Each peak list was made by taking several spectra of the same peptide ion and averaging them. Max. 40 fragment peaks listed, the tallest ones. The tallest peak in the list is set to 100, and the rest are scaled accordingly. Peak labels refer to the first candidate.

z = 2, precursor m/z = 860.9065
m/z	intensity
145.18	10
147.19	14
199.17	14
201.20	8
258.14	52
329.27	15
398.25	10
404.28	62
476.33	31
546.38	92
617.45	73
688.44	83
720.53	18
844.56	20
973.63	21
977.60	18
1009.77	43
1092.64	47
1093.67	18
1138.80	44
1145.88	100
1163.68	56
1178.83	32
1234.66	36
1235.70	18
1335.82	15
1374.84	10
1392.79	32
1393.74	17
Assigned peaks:
y1 147.19
b3 258.14
b4 329.27
y4 476.33
y6 720.53
a11 973.63
y8 977.60
y9 1092.64
y9 M+1 1093.67
y10 1163.68
y11 1234.66
y11 M+1 1235.70
y12 1335.82
y13-H2O 1374.84
y13 1392.79
y13 M+1 1393.74
Assignment: DAAAGTAADEQLMDTLK
Match probability: 99%
Alternative assignments: none
Modified residues: none; Theoretical neutral mass: 1719.7985 Da; Explained intensity: 41%; Bond coverage: 10 of 16

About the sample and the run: Sample origin: Zea mays. Fragmentation was carried out by HCD. Expect fragment mass errors of up to 0.5 m/z.